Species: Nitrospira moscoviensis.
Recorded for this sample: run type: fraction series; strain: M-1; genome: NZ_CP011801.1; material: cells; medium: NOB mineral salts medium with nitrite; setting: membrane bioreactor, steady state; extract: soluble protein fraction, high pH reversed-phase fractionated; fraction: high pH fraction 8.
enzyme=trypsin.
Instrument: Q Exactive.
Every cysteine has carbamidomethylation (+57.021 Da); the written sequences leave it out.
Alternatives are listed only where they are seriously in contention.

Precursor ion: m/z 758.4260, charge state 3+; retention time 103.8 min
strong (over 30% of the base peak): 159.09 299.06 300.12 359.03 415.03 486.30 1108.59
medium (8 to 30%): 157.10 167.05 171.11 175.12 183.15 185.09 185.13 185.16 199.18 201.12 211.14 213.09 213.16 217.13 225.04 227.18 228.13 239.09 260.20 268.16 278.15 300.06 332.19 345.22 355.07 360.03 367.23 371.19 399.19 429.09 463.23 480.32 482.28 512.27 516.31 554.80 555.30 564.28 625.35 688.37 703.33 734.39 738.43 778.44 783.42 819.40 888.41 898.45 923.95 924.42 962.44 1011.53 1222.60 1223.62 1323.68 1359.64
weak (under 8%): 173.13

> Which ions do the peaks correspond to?
y1 = 175.12 | y3 = 345.22 | y4 = 482.28 | y7 = 783.42 | y8 = 898.45 | y9 = 1011.53 | y10 = 1108.59 | y10 2+ = 554.80 | y12 = 1323.68 | b2 = 185.09 | b3 = 300.12 | b4 = 399.19 | b5 = 512.27 | b6 = 625.35 | b7 = 738.43 | a2 = 157.10 | a4 = 371.19 | y10 2+ iso1 = 555.30

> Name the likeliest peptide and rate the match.
SPDVILILVTNPLDAMVHVAR - 99%